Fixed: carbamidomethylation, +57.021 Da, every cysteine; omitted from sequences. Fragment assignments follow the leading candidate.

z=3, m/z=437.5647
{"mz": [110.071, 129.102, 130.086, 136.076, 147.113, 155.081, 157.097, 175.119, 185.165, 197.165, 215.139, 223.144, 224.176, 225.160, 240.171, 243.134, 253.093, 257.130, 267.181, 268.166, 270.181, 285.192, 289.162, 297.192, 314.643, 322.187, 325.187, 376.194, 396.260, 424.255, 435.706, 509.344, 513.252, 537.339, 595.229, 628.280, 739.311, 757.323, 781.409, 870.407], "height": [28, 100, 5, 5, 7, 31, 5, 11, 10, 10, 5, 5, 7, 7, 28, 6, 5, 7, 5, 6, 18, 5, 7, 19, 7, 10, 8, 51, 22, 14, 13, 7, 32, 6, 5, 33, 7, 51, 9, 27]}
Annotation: 110.071 is Imm-H | 129.102 is internal GV-CO | 157.097 is internal GV | 175.119 is y_1 | 215.139 is internal IE-CO | 243.134 is internal IE | 253.093 is internal DH | 257.130 is y_4²⁺ | 267.181 is b_2-H2O | 268.166 is b_2-NH3 | 270.181 is internal LGV | 285.192 is b_2 | 289.162 is y_2 | 314.643 is y_5²⁺ | 325.187 is b_3-NH3 | 376.194 is y_3 | 424.255 is b_4-NH3 | 435.706 is y_7²⁺ | 513.252 is y_4 | 537.339 is b_5-NH3 | 628.280 is y_5 | 739.311 is y_6-H2O | 757.323 is y_6 | 781.409 is b_7-NH3 | 870.407 is y_7
Candidate: (carb)-KLGVIEDHSNR (confidence 0.99)
Mass error: -1.2 ppm | Matched intensity: 72% | Backbone bonds with an ion: 8 of 10 | Precursor neutral mass: 1309.672 Da | Order not fixed by the main ion series: K1-L2, G3-V4

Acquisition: Species: Homo sapiens. Experimental condition: clinical group: histologically normal; time: adult; material: monocytes; extract: basic reversed-phase peptide fractionation; method: basic reversed-phase fractionation, LTQ Orbitrap Velos; fraction: 18. The peptide ions were fragmented by HCD.